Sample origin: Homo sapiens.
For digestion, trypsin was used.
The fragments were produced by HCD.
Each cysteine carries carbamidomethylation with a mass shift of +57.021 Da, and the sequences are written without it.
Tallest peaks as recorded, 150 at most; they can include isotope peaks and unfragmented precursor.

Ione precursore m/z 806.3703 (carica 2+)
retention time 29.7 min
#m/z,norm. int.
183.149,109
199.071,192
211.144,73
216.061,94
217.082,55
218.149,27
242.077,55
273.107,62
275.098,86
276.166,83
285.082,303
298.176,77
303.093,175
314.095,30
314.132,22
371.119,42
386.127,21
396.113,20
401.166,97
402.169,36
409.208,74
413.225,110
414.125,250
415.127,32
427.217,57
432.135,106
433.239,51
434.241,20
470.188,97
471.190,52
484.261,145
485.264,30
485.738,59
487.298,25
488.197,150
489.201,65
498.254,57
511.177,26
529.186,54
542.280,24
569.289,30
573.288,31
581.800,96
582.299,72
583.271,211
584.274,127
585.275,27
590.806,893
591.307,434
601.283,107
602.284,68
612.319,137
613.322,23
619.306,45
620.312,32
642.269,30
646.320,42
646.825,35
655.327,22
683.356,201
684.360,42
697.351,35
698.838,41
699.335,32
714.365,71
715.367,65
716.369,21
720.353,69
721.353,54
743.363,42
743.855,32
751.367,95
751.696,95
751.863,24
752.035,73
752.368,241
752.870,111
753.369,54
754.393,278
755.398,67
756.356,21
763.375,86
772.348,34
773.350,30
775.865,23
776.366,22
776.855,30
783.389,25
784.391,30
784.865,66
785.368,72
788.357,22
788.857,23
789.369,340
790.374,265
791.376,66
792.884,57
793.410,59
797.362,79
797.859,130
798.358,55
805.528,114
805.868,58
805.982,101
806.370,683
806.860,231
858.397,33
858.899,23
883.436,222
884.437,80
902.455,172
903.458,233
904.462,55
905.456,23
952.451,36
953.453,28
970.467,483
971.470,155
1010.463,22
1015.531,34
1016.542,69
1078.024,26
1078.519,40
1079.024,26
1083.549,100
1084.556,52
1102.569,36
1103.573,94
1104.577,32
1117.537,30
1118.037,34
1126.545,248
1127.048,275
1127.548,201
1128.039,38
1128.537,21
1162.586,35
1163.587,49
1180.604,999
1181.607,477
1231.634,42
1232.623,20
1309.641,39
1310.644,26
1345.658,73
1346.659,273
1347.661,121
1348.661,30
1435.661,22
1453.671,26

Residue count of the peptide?
15 amino acid residues.

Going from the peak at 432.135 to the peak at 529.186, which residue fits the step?
Difference 97.051, in line with proline (P) (residue mass 97.053).

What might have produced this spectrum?
[Carbamyl]-GDSEPLSEAAQAHTR (99%)

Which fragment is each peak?
276.166 (y2), 413.225 (y3), 484.261 (y4), 612.319 (y5), 683.356 (y6), 754.393 (y7), 883.436 (y8), 970.467 (y9), 485.738 (y9++), 1083.549 (y10), 542.280 (y10++), 1180.604 (y11), 590.806 (y11++), 1309.641 (y12), 655.327 (y12++), 698.838 (y13++), 756.356 (y14++), 216.061 (b2), 303.093 (b3), 432.135 (b4), 529.186 (b5), 642.269 (b6), 952.451 (y9-H2O), 1162.586 (y11-H2O), 1163.587 (y11-NH3), 581.800 (y11-H2O++), 646.320 (y12-H2O++), 285.082 (b3-H2O), 414.125 (b4-H2O), 511.177 (b5-H2O), 275.098 (a3), 797.362 (precursor-H2O++), 797.859 (precursor-NH3++), 806.370 (precursor++), 183.149 (internal PL-CO), 199.071 (internal SE-H2O), 211.144 (internal PL), 217.082 (internal SE), 298.176 (internal PLS), 314.132 (internal SEP), 427.217 (internal SEPL), 498.254 (internal PLSEA), 569.289 (internal PLSEAA), 415.127 (b4-H2O 13C), 485.264 (y4 13C), 582.299 (y11-H2O++ 13C), 591.307 (y11++ 13C), 613.322 (y5 13C), 646.825 (y12-H2O++ 13C), 684.360 (y6 13C), 699.335 (y13++ 13C), 755.398 (y7 13C), 798.358 (precursor-NH3++ 13C), 884.437 (y8 13C), 953.453 (y9-H2O 13C), 971.470 (y9 13C), 1084.556 (y10 13C), 1181.607 (y11 13C), 1310.644 (y12 13C)

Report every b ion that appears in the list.
b2, b3, b4, b5 and b6.

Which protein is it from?
E3 ubiquitin-protein ligase BRE1B (RNF40, O75150), residues 217 to 231.